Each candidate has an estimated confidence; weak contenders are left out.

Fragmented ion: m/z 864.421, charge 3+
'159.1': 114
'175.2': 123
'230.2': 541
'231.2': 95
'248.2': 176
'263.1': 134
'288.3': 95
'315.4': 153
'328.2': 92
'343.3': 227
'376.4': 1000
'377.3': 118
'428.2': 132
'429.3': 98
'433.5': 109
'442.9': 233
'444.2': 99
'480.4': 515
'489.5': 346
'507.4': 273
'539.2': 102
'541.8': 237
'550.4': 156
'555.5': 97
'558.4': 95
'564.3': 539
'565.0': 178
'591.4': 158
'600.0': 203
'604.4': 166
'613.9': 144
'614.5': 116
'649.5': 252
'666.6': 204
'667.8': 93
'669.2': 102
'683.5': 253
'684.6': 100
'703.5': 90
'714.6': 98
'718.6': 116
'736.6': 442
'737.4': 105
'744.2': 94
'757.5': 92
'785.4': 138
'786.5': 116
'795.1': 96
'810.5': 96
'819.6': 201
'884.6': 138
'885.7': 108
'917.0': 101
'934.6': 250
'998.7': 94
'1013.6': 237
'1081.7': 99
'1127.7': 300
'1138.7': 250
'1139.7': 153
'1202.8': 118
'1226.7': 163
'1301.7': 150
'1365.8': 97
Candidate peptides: {"(+229.16)-IHWW(+31.99)ENVYGFDM(+15.99)SC(+57.02)IK(+229.16)": 0.80, "(+229.16)-IHW(+31.99)WENVYGFDM(+15.99)SC(+57.02)IK(+229.16)": 0.10}
From protein: Protein arginine N-methyltransferase 1 (PRMT1, Q99873)
Location: 213-228
Neutral mass: 2590.241 Da
Annotated peaks under the best match:
  376.4 y1
  489.5 y2
  649.5 y3
  736.6 y4
  998.7 y6
  1202.8 y8
  1365.8 y9
  683.5 y9^2
  343.3 b1
  480.4 b2
  666.6 b3
  884.6 b4
  1013.6 b5
  507.4 b5^2
  564.3 b6^2
  1226.7 b7
  613.9 b7^2
  718.6 y4-H2O
  315.4 a1
  1127.7 b6 or y7-H2O
  159.1 imm. W
  377.3 y1 13C
  667.8 b3 13C
  737.4 y4 13C

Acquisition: Taxonomy: Homo sapiens. Proteolysis was carried out with trypsin. Run on Orbitrap Fusion, fragmented with HCD. Fragment masses are of low resolution, good to about 0.5 m/z.